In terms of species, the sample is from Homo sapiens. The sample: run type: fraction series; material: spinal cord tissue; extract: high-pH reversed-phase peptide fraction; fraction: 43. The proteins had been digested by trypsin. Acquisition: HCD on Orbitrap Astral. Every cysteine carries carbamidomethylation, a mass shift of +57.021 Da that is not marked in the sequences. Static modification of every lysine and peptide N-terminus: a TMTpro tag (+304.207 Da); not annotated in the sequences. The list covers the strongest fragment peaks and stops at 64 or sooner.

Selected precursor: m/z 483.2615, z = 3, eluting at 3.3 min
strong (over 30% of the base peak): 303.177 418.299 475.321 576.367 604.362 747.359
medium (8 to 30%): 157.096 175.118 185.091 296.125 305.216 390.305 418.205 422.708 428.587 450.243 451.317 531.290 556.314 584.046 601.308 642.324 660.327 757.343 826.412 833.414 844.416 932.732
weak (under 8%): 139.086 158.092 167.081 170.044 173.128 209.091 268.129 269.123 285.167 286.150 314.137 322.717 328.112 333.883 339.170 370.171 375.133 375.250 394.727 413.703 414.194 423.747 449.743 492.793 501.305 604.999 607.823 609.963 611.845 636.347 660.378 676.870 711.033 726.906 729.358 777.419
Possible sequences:
* LGEPSEIDQR	0.99
Formula: C55[13C]7H103N15[15N]2O22 | Theoretical neutral mass: 1446.7639 Da | Error: -0.9 ppm | Matched intensity: 72% | Cleavages seen: 9 of 9 | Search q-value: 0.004 | Taxon: Homo sapiens | Stretches of unproven order: none
Assignments: {"157.096": "int. PS-28", "158.092": "y1-17", "167.081": "int. PS-18", "175.118": "y1", "185.091": "int. PS", "285.167": "y2-18", "286.150": "y2-17", "296.125": "int. EPS-18", "303.177": "y2", "305.216": "intact tag", "314.137": "int. EPS", "390.305": "a1", "413.703": "y7-18(2+)", "414.194": "y7-17(2+)", "418.205": "y3", "418.299": "b1", "422.708": "y7(2+)", "475.321": "b2", "531.290": "y4", "576.367": "a3", "604.362": "b3", "642.324": "y5-18", "660.327": "y5", "729.358": "y6-18", "747.359": "y6", "826.412": "y7-18", "844.416": "y7"}